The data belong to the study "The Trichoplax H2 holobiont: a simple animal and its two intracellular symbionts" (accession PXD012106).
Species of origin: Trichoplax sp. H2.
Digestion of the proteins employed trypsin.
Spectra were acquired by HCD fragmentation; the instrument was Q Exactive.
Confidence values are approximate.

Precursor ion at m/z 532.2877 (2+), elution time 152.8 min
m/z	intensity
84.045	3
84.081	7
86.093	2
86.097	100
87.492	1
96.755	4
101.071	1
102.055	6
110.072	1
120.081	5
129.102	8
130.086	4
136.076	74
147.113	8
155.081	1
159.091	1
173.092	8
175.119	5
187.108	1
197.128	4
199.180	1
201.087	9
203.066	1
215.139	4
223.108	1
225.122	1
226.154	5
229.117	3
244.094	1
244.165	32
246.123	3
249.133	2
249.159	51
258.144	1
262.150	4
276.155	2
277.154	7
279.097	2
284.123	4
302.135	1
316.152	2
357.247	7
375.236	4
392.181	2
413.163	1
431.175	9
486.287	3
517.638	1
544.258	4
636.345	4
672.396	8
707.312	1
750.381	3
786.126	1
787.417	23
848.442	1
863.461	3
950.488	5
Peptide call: LYDSVELPK - very high
Molecular formula: C49H78N10O16
Precursor mass error: +1.1 ppm
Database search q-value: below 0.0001
Observed mass: 1062.561 Da
Order not fixed by the main ion series: S4-V5
Interpreted peaks: 84.05: imm. E-H2O | 84.08: imm. K-NH3 | 86.10: imm. L/I | 102.06: imm. E | 129.10: y1-H2O | 130.09: y1-NH3 | 136.08: imm. Y | 147.11: y1 | 187.11: internal-SV | 203.07: internal-DS | 226.15: y2-H2O | 229.12: internal-VE | 244.17: y2 | 249.16: a2 | 277.15: b2 | 279.10: internal-YD | 284.12: internal-DSV-H2O | 302.14: internal-DSV | 316.15: internal-SVE | 357.25: y3 | 392.18: b3 | 431.18: internal-DSVE | 486.29: y4 | 672.40: y6 | 707.31: b6 | 787.42: y7 | 950.49: y8